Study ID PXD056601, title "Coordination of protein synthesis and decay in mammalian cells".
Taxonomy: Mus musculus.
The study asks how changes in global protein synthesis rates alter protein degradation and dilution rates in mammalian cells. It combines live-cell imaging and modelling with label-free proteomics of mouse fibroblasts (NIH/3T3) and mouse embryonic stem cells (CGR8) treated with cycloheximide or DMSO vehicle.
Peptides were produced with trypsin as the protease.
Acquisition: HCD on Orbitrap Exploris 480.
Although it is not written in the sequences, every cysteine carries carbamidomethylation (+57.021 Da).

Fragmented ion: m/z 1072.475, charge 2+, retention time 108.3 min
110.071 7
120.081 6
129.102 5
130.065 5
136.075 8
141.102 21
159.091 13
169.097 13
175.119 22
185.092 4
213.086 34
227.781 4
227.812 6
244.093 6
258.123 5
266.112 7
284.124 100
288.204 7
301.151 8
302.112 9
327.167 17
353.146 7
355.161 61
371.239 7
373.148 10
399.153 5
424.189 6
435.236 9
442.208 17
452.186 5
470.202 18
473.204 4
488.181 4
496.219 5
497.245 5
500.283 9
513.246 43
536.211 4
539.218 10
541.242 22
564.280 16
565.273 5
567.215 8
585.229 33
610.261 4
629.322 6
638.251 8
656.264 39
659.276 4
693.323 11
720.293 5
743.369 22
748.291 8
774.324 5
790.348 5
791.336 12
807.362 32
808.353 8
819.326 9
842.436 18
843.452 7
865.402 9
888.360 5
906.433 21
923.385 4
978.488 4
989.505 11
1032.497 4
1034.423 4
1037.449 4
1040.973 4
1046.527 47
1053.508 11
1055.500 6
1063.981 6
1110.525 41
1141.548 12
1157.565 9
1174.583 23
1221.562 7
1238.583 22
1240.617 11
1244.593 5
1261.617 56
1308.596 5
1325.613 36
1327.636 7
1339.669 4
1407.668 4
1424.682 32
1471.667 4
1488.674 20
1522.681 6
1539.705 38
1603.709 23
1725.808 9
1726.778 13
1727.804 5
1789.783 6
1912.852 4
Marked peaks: {"175.119": "y1 +R", "288.204": "y2 +I", "435.236": "y3 +M(ox)", "564.280": "y4 +E", "693.323": "y5 +E", "807.362": "y6 +N", "906.433": "y7 +V", "1053.508": "y8 +F", "1110.525": "y9 +G", "1238.583": "y10 +Q", "1325.613": "y11 +S", "1488.674": "y12 +Y", "1603.709": "y13 +D", "1789.783": "y14 +W", "169.097": "b2 +AP", "284.124": "b3 +D", "355.161": "b4 +A", "541.242": "b5 +W", "656.264": "b6 +D", "819.326": "b7 +Y", "1034.423": "b9 +SQ", "371.239": "y3-CH4SO", "500.283": "y4-CH4SO", "629.322": "y5-CH4SO", "743.369": "y6-CH4SO", "842.436": "y7-CH4SO", "989.505": "y8-CH4SO", "1046.527": "y9-CH4SO", "1174.583": "y10-CH4SO", "1221.562": "y10-NH3", "1261.617": "y11-CH4SO", "1308.596": "y11-NH3", "1424.682": "y12-CH4SO", "1539.705": "y13-CH4SO", "266.112": "b3-H2O", "638.251": "b6-H2O", "888.360": "b8-H2O", "141.102": "a2", "327.167": "a4", "513.246": "a5", "791.336": "a7", "185.092": "internal PD-CO", "213.086": "internal PD", "244.093": "internal NE", "258.123": "internal AW", "302.112": "internal WD", "373.148": "internal DAW", "470.202": "internal PDAW", "488.181": "internal DAWD", "536.211": "internal AWDY", "585.229": "internal PDAWD", "748.291": "internal PDAWDY", "120.081": "imm F", "136.075": "imm Y", "159.091": "imm W"}
Peptide candidates:
* APDAWDYSQGFVNEEM(ox)IR, probability 0.99
Modified residues: oxidation on M16 | Chemical formula: C94H134N24O32S | Backbone bonds with an ion: 16 of 17 | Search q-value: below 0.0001 | Protein match: NADH-cytochrome b5 reductase 3 (Cyb5r3, Q9DCN2) | Position in protein: 242-259 | Species: Mus musculus | Residues the ladder does not order: A1-P2